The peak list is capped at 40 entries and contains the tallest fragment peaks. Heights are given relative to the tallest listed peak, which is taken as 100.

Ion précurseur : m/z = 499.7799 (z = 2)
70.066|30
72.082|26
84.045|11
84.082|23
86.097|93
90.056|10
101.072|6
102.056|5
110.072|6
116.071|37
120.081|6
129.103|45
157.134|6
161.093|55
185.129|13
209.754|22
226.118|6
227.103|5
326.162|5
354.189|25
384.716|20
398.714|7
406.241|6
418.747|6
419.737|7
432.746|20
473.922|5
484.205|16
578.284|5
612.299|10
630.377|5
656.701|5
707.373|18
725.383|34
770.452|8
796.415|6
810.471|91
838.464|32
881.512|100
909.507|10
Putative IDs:
1. ALPSDQIIAA 70%
2. [-17.0265]-QEKDKLLAA 15%
The evidence is split between these peptides.
Matched peaks for the leading candidate: {"y(1)": 90.056, "y(2)": 161.093, "b(2)": 185.129, "b(6)": 612.299, "b(7)": 725.383, "b(8)": 838.464, "b(9)": 909.507, "y(8)-H2O": 796.415, "b(7)-H2O": 707.373, "a(2)": 157.134, "a(8)": 810.471, "a(9)": 881.512, "Imm-P": 70.066, "Imm-Q-NH3": 84.045, "Imm-L/I": 86.097, "Imm-Q": 101.072}

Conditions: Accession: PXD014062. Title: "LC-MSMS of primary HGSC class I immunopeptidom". The sample originates from Homo sapiens. Recorded for this sample: material: ovarian tumor tissue; clinical group: high-grade serous ovarian carcinoma; extract: MHC class I immunoprecipitated peptides (W6/32). Proteolytic digestion was not part of the sample preparation. The instrument in this experiment was Q Exactive HF.